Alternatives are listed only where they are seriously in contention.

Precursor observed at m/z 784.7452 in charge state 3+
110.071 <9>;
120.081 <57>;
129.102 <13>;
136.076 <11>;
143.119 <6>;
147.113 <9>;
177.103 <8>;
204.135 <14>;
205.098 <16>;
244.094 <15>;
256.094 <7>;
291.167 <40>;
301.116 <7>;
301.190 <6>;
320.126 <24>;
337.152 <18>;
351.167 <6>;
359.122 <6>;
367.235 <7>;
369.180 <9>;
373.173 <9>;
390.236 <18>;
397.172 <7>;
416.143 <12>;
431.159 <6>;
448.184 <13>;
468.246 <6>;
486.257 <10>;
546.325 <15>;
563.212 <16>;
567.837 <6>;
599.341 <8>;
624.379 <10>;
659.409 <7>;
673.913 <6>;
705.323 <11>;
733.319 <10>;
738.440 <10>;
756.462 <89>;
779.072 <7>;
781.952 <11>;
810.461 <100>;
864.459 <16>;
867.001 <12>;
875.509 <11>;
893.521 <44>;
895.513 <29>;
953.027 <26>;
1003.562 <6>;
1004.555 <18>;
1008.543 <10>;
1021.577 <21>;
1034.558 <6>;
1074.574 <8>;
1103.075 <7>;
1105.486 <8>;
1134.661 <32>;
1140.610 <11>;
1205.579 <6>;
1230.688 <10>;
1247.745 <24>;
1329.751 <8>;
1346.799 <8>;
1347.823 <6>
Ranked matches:
1) FGDQDGIGSEVLLQHPLGVVSGK | confident, 99%
Molecular formula: C104H166N28O34; Calculated monoisotopic mass: 2351.2121 Da; Precursor error: +0.7 ppm; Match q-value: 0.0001; Protein: Protein SUPPRESSOR OF QUENCHING 1 (KIW84_030628, A0A9D4XT53); Protein's organism: Pisum sativum; Precursor neutral mass: 2351.214 Da; Order taken from the database: G18-V19
Fragment assignments: imm H = 110.071, imm F = 120.081, y1-H2O = 129.102, y1 = 147.113, a2 = 177.103, y2 = 204.135, b2 = 205.098, internal DQ = 244.094, y3 = 291.167, internal GDQ = 301.116, b3 = 320.126, internal DQD = 359.122, internal PLGV = 367.235, internal GSEV = 373.173, y4 = 390.236, internal GDQD = 416.143, b4-NH3 = 431.159, b4 = 448.184, y6 = 546.325, b5 = 563.212, y11(2+) = 567.837, y12(2+) = 624.379, y7 = 659.409, y13(2+) = 673.913, a7 = 705.323, b7 = 733.319, y14(2+) = 738.440, y8 = 756.462, precursor-NH3(3+) = 779.072, y15(2+) = 781.952, y16(2+) = 810.461, y17(2+) = 867.001, y9-H2O = 875.509, y9 = 893.521, y18(2+) = 895.513, y19(2+) = 953.027, y10-H2O = 1003.562, y10-NH3 = 1004.555, y20-NH3(2+) = 1008.543, y10 = 1021.577, y21(2+) = 1074.574, y22(2+) = 1103.075, b11 = 1105.486, y11 = 1134.661, y12 = 1247.745

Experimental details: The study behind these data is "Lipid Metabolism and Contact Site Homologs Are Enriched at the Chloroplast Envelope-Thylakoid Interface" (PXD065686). Organism(s): Lathyrus oleraceus. Recorded for this sample: material: chloroplast membrane fraction; extract: sucrose gradient membrane fraction, in-gel tryptic digest. Enzyme used for proteolysis: trypsin. The data come from Orbitrap Eclipse.